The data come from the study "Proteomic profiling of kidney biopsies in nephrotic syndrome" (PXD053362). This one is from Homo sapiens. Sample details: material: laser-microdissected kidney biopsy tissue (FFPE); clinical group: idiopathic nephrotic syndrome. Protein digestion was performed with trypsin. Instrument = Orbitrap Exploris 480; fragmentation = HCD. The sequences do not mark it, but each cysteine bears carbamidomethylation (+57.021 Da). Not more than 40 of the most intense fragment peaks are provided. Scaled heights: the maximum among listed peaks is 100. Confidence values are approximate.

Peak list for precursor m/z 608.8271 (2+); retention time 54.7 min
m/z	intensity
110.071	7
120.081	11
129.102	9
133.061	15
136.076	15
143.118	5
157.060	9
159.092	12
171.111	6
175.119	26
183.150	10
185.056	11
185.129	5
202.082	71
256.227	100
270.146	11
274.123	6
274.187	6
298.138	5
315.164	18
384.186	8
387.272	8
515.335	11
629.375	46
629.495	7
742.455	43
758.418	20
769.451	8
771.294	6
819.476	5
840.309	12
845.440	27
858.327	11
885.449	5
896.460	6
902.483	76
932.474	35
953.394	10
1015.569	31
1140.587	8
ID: SNLCINQLVR (99%)
Error: +0.2 ppm | Cleavages seen: 8 of 9 | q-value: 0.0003 | Taxon: Homo sapiens | Observed mass: 1215.640 Da | Specificity: one end was not made by the enzyme
Matched peaks:
mz,ion
175.119,y1
185.056,b2-NH3
202.082,b2
274.123,internal LC
274.187,y2
298.138,b3-NH3
315.164,b3
387.272,y3
515.335,y4
629.375,y5
742.455,y6
885.449,y7-NH3
902.483,y7
1015.569,y8